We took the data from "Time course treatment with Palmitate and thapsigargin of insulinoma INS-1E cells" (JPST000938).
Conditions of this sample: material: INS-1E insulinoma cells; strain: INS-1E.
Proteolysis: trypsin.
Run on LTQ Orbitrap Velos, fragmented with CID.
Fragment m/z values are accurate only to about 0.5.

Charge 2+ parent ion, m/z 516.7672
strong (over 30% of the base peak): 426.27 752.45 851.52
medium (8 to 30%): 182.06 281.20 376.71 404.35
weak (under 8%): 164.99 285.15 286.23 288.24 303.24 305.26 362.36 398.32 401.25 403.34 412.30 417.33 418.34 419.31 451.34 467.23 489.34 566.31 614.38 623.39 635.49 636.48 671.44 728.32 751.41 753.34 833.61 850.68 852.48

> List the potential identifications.
[iTRAQ8plex]-GGFGEVY (0.99)

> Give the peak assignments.
y1 = 182.06; y2 = 281.20; y4 = 467.23; b1 = 362.36; b2 = 419.31; b3 = 566.31; b4 = 623.39; b5 = 752.45; b6 = 851.52; b2-H2O = 401.25; b5 iso1 = 753.34; b6 iso1 = 852.48

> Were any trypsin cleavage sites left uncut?
Missed cleavages: none.

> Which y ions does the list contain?
y1, y2 and y4.

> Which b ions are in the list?
b1, b2, b3, b4, b5 and b6.